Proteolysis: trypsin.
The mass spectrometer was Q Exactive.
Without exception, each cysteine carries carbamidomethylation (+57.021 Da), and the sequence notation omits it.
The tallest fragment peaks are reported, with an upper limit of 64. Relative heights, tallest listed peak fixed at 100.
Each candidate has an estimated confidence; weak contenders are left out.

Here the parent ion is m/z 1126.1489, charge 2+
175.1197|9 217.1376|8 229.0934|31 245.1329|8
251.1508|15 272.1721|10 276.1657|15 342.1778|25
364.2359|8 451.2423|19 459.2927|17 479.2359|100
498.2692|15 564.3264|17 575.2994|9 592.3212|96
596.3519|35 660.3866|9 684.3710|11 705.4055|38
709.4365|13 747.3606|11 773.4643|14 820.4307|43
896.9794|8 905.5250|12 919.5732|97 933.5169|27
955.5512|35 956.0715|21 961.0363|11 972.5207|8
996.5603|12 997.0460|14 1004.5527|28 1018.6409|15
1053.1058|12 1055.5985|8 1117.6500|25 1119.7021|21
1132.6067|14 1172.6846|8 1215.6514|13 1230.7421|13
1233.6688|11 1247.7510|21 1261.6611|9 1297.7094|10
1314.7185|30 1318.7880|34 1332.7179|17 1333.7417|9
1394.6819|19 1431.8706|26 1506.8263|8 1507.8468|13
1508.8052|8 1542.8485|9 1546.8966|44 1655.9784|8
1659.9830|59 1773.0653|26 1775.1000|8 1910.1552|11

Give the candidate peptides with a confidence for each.
NNIHIIDLAQTVPLLHQALK (confidence 99%)

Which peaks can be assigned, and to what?
459.2927 y4
596.3519 y5
709.4365 y6
919.5732 y8
1018.6409 y9
1247.7510 y11
1318.7880 y12
1431.8706 y13
1546.8966 y14
1659.9830 y15
1773.0653 y16
229.0934 b2
342.1778 b3
479.2359 b4
592.3212 b5
705.4055 b6
820.4307 b7
933.5169 b8
1004.5527 b9
1132.6067 b10
1233.6688 b11
1332.7179 b12
961.0363 b17²⁺
996.5603 b18²⁺
1053.1058 b19²⁺
575.2994 b5-NH3
1215.6514 b11-H2O
1314.7185 b12-H2O
451.2423 a4
564.3264 a5
905.5250 a8
251.1508 int. IH
364.2359 int. IHI
660.3866 int. PLLHQA

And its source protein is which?
Small ribosomal subunit protein uS2 (rpsB, A0A9W6LSQ0, Methylocystis echinoides), residues 38 to 57 (not unique: other genes encoding it, 1).